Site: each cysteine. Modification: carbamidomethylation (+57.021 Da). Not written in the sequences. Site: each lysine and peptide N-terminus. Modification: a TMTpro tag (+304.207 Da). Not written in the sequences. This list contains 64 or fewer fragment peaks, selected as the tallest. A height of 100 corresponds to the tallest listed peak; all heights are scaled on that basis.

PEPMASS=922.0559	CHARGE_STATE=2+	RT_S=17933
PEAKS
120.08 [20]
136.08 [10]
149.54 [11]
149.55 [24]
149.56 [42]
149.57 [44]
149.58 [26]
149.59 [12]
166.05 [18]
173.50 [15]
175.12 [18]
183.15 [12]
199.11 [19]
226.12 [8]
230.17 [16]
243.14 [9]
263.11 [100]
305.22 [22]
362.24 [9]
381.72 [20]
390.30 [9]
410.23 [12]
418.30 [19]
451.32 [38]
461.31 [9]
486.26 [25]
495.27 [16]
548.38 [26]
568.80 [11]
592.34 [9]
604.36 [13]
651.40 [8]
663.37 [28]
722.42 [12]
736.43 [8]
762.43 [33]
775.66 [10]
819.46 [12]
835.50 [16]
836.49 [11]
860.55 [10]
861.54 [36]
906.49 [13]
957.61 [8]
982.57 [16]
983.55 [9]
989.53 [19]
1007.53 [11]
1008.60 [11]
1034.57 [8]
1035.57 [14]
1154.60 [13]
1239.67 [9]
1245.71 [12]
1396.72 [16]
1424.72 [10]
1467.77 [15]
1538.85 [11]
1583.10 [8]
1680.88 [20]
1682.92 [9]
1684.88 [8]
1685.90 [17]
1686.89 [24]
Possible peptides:
  GVNFLFPIQ[Deamidated]AK (prob. 98%)
Modifications: deamidation on Q9
Chemical formula: C76[13C]14H141N15[15N]4O21
Error: +3.9 ppm
Cleavages seen: 7 of 10
Order not shown by the fragments: N3-F4, P7-I8, Q9-A10
Identified fragments:
120.08: imm(F)
305.22: whole tag
362.24: b1
451.32: y1
461.31: b2
651.40: y3
722.42: b4
835.50: b5
861.54: y5
982.57: b6
1008.60: y6

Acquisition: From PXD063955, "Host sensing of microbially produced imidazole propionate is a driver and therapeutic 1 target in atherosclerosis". Source organism: Mus musculus. The protease here was trypsin. These are HCD spectra acquired on Orbitrap Fusion.